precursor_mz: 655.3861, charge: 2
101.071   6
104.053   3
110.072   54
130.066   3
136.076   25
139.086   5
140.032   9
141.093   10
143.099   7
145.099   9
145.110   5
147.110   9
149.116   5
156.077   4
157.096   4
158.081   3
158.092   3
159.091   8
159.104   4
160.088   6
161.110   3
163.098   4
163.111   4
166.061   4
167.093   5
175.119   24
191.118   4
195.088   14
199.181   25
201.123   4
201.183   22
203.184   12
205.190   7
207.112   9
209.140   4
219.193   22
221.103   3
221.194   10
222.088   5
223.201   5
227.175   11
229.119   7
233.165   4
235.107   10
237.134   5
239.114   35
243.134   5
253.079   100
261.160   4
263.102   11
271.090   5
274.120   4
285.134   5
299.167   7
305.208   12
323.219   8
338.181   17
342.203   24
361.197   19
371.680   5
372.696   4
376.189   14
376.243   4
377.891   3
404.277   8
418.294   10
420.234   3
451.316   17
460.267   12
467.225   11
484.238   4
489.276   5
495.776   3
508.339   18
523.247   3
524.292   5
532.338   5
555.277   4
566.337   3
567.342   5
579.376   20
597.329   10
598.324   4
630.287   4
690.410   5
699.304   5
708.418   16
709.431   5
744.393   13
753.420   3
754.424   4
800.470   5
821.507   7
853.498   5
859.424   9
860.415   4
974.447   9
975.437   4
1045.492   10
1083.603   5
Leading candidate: LIDFLEAGK[+304.2054] (almost certain)
Modifications: an iTRAQ 8-plex tag on K9
Elemental formula: C54[13C]7H100N13[15N]O17
Calculated mass: 1308.7596 Da
Matched intensity: 16%
Cleavages seen: 7 of 8
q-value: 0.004
Neutral mass: 1308.758 Da
Stretches of unproven order: none
Identified fragments:
- 451.316: y1
- 508.339: y2
- 579.376: y3
- 708.418: y4
- 821.507: y5
- 1083.603: y7
- 227.175: b2
- 342.203: b3
- 489.276: b4
- 690.410: y4-H2O
- 199.181: a2

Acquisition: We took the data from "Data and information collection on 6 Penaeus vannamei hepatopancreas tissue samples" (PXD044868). The sample was sourced from Penaeus vannamei. Protease: trypsin. The mass spectrometer used for acquisition was Q Exactive HF.